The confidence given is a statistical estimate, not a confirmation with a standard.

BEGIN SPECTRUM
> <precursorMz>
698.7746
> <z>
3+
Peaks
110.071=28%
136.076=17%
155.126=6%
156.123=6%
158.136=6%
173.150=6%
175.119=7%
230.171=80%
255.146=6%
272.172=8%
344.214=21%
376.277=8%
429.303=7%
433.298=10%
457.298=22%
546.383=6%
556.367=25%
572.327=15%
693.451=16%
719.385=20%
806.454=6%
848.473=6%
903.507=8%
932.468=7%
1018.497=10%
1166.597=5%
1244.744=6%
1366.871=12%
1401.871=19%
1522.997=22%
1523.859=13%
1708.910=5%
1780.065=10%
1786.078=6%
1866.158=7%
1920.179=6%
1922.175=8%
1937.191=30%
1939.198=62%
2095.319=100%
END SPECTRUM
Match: (+229.16)-NLDK(+229.16)K(+229.16)DFLGK(+229.16)
Confidence: very strong
Could also be: none in contention
Mods: a TMT 6/10/11-plex tag on the N-terminus, a TMT 6/10/11-plex tag on K4, a TMT 6/10/11-plex tag on K5 and a TMT 6/10/11-plex tag on K10 | Calculated mass: 2093.3020 Da | Precursor error: -0.0 ppm | Intensity explained: 34% | Backbone bonds with an ion: 7 of 9 | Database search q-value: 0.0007 | Protein match: Copine-1 (CPNE1, Q99829) | Organism: Homo sapiens | Residues the ladder does not order: K4-D6
Identified fragments:
cleaved tag 230.171
b1 344.214
y1 376.277
a2 429.303
y2 433.298
b2 457.298
y3 546.383
b3 572.327
y4 693.451
b6 1401.871
y7 1522.997

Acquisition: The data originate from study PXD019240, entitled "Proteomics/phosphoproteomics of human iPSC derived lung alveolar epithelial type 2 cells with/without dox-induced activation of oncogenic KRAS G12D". Derived from Homo sapiens. Experimental condition: strain: iPSC line with NKX2-1 GFP and SFTPC tdTomato reporters; material: iPSC-derived alveolar epithelial type 2 cells; genotype: doxycycline-inducible KRAS G12D in AAVS1; extract: whole proteome; tmt mix: doxycycline vs vehicle. The sample was digested using trypsin. Mass spectrometer used: Q Exactive HF-X. Charge deconvolution was applied to those fragments whose charge was readable.